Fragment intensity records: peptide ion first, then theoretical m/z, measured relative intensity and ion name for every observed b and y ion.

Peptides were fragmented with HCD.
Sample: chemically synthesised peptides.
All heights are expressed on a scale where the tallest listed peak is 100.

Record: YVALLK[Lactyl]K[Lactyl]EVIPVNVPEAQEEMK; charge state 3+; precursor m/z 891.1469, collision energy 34
147.113 | 5 [y1+]
263.139 | 9 [b2+]
278.153 | 3 [y2+]
334.176 | 12 [b3+]
407.196 | 3 [y3+]
447.260 | 8 [b4+]
481.218 | 17 [y8++]
536.238 | 6 [y4+]
560.344 | 7 [b5+]
664.297 | 6 [y5+]
685.835 | 3 [y12++]
735.334 | 14 [y6+]
760.460 | 9 [b6+]
864.377 | 8 [y7+]
960.576 | 12 [b7+]
961.430 | 100 [y8+]
1060.498 | 8 [y9+]
1089.619 | 19 [b8+]
1174.541 | 16 [y10+]
1188.688 | 12 [b9+]
1273.609 | 4 [y11+]
1301.771 | 3 [b10+]
1370.662 | 31 [y12+]

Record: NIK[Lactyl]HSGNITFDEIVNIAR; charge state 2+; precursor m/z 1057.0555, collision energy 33
175.119 | 16 [y1+]
228.134 | 13 [b2+]
246.156 | 9 [y2+]
359.240 | 6 [y3+]
428.250 | 55 [b3+]
473.283 | 14 [y4+]
565.309 | 21 [b4+]
572.352 | 14 [y5+]
650.320 | 1 [b11++]
652.341 | 12 [b5+]
685.436 | 13 [y6+]
709.363 | 8 [b6+]
714.841 | 2 [b12++]
814.478 | 45 [y7+]
823.406 | 14 [b7+]
843.434 | 45 [y15++]
929.505 | 17 [y8+]
934.481 | 7 [b16++]
936.490 | 11 [b8+]
943.492 | 26 [y16++]
1000.034 | 3 [y17++]
1037.537 | 2 [b9+]
1076.573 | 22 [y9+]
1177.621 | 60 [y10+]
1184.606 | 1 [b10+]
1290.705 | 21 [y11+]
1299.633 | 5 [b11+]
1404.748 | 14 [y12+]
1428.675 | 5 [b12+]
1461.770 | 64 [y13+]
1541.759 | 3 [b13+]
1548.802 | 100 [y14+]
1640.828 | 3 [b14+]
1685.861 | 46 [y15+]
1754.871 | 1 [b15+]
1867.955 | 1 [b16+]
1885.977 | 6 [y16+]
1938.992 | 1 [b17+]

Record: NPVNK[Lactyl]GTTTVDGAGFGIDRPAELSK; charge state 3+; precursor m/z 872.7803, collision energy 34
147.113 | 25 [y1+]
212.103 | 58 [b2+]
234.145 | 35 [y2+]
311.171 | 90 [b3+]
347.229 | 23 [y3+]
400.735 | 10 [y7++]
425.214 | 39 [b4+]
616.835 | 8 [y11++]
625.330 | 18 [b5+]
644.361 | 20 [y6+]
645.346 | 8 [y12++]
682.352 | 5 [b6+]
709.375 | 39 [y14++]
766.889 | 21 [y15++]
800.462 | 38 [y7+]
816.423 | 16 [y16++]
866.947 | 18 [y17++]
915.489 | 13 [y8+]
917.471 | 21 [y18++]
967.995 | 21 [y19++]
996.505 | 100 [y20++]
1028.573 | 8 [y9+]
1085.595 | 59 [y10+]
1096.563 | 30 [y21++]
1135.556 | 11 [b22++]
1153.585 | 48 [y22++]
1203.119 | 10 [y23++]
1232.663 | 22 [y11+]
1289.685 | 62 [y12+]
1360.722 | 13 [y13+]
1417.743 | 61 [y14+]
1532.770 | 48 [y15+]
1631.839 | 16 [y16+]
1732.886 | 10 [y17+]

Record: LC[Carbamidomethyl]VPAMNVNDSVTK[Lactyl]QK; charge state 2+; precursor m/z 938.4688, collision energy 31
147.113 | 14 [y1+]
275.171 | 18 [y2+]
470.243 | 5 [b4+]
475.287 | 18 [y3+]
576.335 | 41 [y4+]
668.332 | 3 [y11++]
675.404 | 7 [y5+]
752.377 | 53 [y13++]
762.436 | 30 [y6+]
801.911 | 29 [y14++]
877.463 | 20 [y7+]
991.505 | 57 [y8+]
1090.574 | 28 [y9+]
1204.617 | 37 [y10+]
1300.602 | 2 [b12+]
1335.657 | 16 [y11+]
1406.694 | 11 [y12+]
1503.747 | 100 [y13+]
1602.816 | 7 [y14+]

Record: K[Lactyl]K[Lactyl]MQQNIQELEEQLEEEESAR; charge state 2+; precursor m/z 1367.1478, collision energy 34
175.119 | 32 [y1+]
246.156 | 7 [y2+]
333.188 | 25 [y3+]
401.239 | 100 [b2+]
462.231 | 26 [y4+]
532.280 | 67 [b3+]
591.273 | 37 [y5+]
660.339 | 20 [b4+]
720.316 | 43 [y6+]
788.397 | 13 [b5+]
849.358 | 39 [y7+]
886.430 | 7 [b13++]
902.440 | 14 [b6+]
962.443 | 42 [y8+]
1015.524 | 16 [b7+]
1090.501 | 37 [y9+]
1219.544 | 47 [y10+]
1348.586 | 42 [y11+]
1461.670 | 43 [y12+]
1590.713 | 26 [y13+]
1718.771 | 39 [y14+]
1831.856 | 15 [y15+]
1945.899 | 15 [y16+]

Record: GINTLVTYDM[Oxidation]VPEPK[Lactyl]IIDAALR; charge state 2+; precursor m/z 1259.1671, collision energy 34
175.119 | 50 [y1+]
288.203 | 34 [y2+]
386.203 | 22 [b4+]
430.277 | 34 [y4+]
1068.641 | 45 [y9+]
1294.737 | 100 [y11+]

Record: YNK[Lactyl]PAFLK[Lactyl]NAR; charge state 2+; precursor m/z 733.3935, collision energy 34
175.119 | 77 [y1+]
246.156 | 5 [y2+]
278.114 | 22 [b2+]
478.230 | 38 [b3+]
560.315 | 28 [y4+]
673.399 | 13 [y5+]
820.468 | 16 [y6+]
891.505 | 13 [y7+]
988.557 | 100 [y8+]

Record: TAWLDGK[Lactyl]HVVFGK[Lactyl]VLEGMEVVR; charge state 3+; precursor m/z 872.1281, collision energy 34
173.092 | 22 [b2+]
175.119 | 99 [y1+]
274.187 | 17 [y2+]
359.171 | 25 [b3+]
373.256 | 13 [y3+]
472.255 | 46 [b4+]
690.360 | 92 [y6+]
692.356 | 16 [b12++]
819.403 | 63 [y7+]
844.420 | 12 [b7+]
932.487 | 100 [y8+]
991.523 | 51 [b17++]
1031.555 | 36 [y9+]
1072.064 | 17 [y18++]
1080.547 | 19 [b9+]
1179.616 | 17 [b10+]
1435.761 | 23 [y12+]
1534.830 | 20 [y13+]

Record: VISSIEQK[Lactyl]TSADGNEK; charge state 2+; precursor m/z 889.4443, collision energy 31
147.113 | 43 [y1+]
213.160 | 91 [b2+]
276.155 | 7 [y2+]
300.192 | 24 [b3+]
387.224 | 24 [b4+]
390.198 | 12 [y3+]
447.220 | 44 [y4+]
479.266 | 2 [b8++]
500.308 | 7 [b5+]
562.247 | 52 [y5+]
575.273 | 15 [y10++]
629.350 | 17 [b6+]
633.284 | 30 [y6+]
720.316 | 72 [y7+]
739.852 | 1 [y13++]
757.409 | 8 [b7+]
783.368 | 2 [y14++]
816.392 | 1 [b15++]
821.364 | 100 [y8+]
957.525 | 6 [b8+]
1021.480 | 59 [y9+]
1058.573 | 1 [b9+]
1145.605 | 1 [b10+]
1149.538 | 34 [y10+]
1216.642 | 1 [b11+]
1278.581 | 74 [y11+]
1391.665 | 8 [y12+]
1478.697 | 17 [y13+]
1565.729 | 36 [y14+]
1678.813 | 2 [y15+]

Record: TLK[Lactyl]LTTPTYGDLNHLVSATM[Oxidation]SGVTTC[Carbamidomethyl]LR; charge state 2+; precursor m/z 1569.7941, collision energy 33
175.119 | 14 [y1+]
215.139 | 4 [b2+]
288.203 | 6 [y2+]
415.255 | 100 [b3+]
528.339 | 20 [b4+]
629.387 | 5 [b5+]
730.435 | 5 [b6+]
806.419 | 7 [y7+]
1106.030 | 12 [y20++]
1627.833 | 4 [b14+]
1839.985 | 5 [b16+]

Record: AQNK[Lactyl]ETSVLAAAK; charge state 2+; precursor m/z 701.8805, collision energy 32
147.113 | 30 [y1+]
200.103 | 100 [b2+]
218.150 | 34 [y2+]
289.187 | 35 [y3+]
314.146 | 24 [b3+]
360.224 | 31 [y4+]
473.308 | 33 [y5+]
514.262 | 25 [b4+]
522.272 | 6 [b9++]
545.311 | 8 [y10++]
557.791 | 1 [b10++]
572.377 | 10 [y6+]
602.333 | 12 [y11++]
628.828 | 1 [b12++]
643.305 | 9 [b5+]
659.409 | 79 [y7+]
666.362 | 6 [y12++]
744.352 | 2 [b6+]
760.456 | 58 [y8+]
831.384 | 1 [b7+]
889.499 | 63 [y9+]
930.453 | 2 [b8+]
1043.537 | 1 [b9+]
1089.615 | 26 [y10+]
1114.574 | 3 [b10+]
1203.658 | 56 [y11+]

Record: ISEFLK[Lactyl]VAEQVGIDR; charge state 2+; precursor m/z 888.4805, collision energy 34
175.119 | 56 [y1+]
201.123 | 15 [b2+]
290.146 | 8 [y2+]
330.166 | 15 [b3+]
403.230 | 3 [y3+]
460.251 | 29 [y4+]
477.234 | 24 [b4+]
545.295 | 2 [b9++]
559.320 | 13 [y5+]
590.318 | 7 [b5+]
687.369 | 21 [b12++]
687.378 | 21 [y6+]
790.435 | 3 [b6+]
816.421 | 26 [y7+]
887.458 | 100 [y8+]
986.527 | 95 [y9+]
1186.643 | 81 [y10+]
1217.641 | 7 [b10+]
1299.727 | 29 [y11+]
1446.795 | 14 [y12+]
1575.838 | 4 [y13+]

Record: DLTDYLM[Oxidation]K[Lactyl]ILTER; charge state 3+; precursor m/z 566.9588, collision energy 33
175.119 | 40 [y1+]
229.118 | 40 [b2+]
259.650 | 2 [y4++]
304.162 | 8 [y2+]
330.166 | 7 [b3+]
405.209 | 51 [y3+]
445.193 | 6 [b4+]
489.768 | 5 [y7++]
518.293 | 100 [y4+]
546.310 | 2 [y8++]
608.256 | 6 [b5+]
631.377 | 49 [y5+]
721.340 | 4 [b6+]
831.493 | 47 [y6+]
868.376 | 6 [b7+]
978.529 | 97 [y7+]
1091.613 | 5 [y8+]
1254.676 | 3 [y9+]